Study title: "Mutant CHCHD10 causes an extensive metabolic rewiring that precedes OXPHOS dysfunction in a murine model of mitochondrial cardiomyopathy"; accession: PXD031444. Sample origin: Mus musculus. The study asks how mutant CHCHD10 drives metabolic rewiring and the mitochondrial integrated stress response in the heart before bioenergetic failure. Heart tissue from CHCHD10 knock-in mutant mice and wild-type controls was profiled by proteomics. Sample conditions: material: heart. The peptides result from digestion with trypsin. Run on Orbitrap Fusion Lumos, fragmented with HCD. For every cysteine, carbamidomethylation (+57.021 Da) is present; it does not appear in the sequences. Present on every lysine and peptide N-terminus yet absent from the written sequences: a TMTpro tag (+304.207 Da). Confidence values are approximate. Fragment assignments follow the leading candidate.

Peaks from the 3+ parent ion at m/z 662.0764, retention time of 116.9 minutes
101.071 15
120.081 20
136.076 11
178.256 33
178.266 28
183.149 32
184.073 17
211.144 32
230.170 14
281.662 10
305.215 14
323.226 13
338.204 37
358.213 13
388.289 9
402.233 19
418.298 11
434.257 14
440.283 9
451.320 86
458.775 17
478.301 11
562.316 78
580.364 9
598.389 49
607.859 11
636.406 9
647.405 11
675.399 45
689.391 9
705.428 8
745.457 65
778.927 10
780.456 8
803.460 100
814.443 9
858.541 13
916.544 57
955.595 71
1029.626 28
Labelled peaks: {"b4": 803.460, "y1": 451.320, "b2": 562.316, "y5": 955.595, "y3": 745.457, "b5": 916.544, "y2": 598.389, "b3": 675.399, "int. LP-CO": 183.149, "int. LP": 211.144, "b6": 1029.626, "F immonium": 120.081, "Q immonium": 101.071, "b1": 434.257, "intact tag": 305.215, "int. PLF": 358.213, "y4": 858.541, "a3": 647.405, "y5^2+": 478.301}
Candidate peptides: {"EQLQLLPLFFK": "99%"}
Error: +1.0 ppm | Bonds covered: 10 of 10 | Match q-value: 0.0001 | Source protein: Proteasome activator complex subunit 4 (Psme4, Q5SSW2) | Protein's organism: Mus musculus | Measured neutral mass: 1983.207 Da